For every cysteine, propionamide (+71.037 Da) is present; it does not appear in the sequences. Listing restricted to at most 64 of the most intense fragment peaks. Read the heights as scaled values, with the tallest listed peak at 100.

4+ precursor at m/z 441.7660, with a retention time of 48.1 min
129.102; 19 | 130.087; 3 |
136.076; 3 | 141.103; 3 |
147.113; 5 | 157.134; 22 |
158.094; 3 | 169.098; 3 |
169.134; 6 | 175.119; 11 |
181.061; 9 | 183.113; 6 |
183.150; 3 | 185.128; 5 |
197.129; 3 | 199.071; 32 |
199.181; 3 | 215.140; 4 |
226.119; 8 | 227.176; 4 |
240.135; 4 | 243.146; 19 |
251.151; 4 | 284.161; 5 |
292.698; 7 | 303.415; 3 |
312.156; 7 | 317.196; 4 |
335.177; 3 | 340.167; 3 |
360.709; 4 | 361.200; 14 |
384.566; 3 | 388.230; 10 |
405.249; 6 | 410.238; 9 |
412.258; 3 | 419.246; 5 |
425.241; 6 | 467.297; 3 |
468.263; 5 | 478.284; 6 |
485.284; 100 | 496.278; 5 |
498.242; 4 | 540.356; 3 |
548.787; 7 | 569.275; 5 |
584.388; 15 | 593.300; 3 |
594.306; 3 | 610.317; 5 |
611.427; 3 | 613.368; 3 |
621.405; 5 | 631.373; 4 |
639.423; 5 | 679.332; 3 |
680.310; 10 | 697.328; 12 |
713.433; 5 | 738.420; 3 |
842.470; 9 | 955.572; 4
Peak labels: 175.119 y1 +R, 405.249 y7^2, 613.368 b6, 478.284 b8^2 +WR, 384.566 b10^3 +VP, 158.094 y1-17, 183.113 b2-18, 312.156 b3-17, 410.238 b4-18
Ranking: {"LSQVKGWRVPILPDR": "low"}

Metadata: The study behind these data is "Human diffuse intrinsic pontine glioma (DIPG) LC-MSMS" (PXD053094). In terms of species, the sample is from Homo sapiens. Sample conditions: material: anti-Flag immunoprecipitate from whole-cell lysate; extract: Flag affinity pull-down, SDS-PAGE gel bands. The digestion used trypsin. Setup: Q Exactive HF, HCD.